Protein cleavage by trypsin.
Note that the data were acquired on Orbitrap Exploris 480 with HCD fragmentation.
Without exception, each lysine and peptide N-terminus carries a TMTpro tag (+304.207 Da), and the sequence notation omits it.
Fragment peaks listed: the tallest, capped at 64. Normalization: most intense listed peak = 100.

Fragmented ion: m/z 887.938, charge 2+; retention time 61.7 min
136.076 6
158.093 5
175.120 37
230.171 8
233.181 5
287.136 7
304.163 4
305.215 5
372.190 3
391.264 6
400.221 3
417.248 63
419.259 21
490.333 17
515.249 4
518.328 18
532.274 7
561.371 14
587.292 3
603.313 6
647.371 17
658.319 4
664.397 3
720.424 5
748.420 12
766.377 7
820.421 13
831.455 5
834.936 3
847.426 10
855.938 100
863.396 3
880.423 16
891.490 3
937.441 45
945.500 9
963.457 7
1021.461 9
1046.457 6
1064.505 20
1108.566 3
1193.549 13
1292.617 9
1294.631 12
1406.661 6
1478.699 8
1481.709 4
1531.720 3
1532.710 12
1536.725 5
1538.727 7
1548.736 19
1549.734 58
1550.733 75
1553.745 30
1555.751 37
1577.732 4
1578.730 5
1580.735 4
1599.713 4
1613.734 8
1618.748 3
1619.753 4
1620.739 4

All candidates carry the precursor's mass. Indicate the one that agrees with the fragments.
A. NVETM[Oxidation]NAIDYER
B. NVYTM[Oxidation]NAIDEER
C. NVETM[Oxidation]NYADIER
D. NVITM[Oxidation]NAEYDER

Select C (NVETM[Oxidation]NYADIER).

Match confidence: 99%
Peak labels: 136.076 imm Y, 158.093 y1-NH3, 175.120 y1, 287.136 y2-NH3, 304.163 y2, 305.215 tag ion, 391.264 a1, 400.221 y3-NH3, 417.248 y3, 419.259 b1, 490.333 a2, 515.249 y4-NH3, 518.328 b2, 532.274 y4, 603.313 y5, 647.371 b3, 720.424 a4, 748.420 b4, 766.377 y6, 831.455 b5-CH4SO, 855.938 precursor-CH4SO++, 863.396 y7-NH3, 880.423 y7, 945.500 b6-CH4SO, 963.457 y8-CH4SO, 1064.505 y9-CH4SO, 1108.566 b7-CH4SO, 1193.549 y10-CH4SO, 1292.617 y11-CH4SO, 1294.631 b9-CH4SO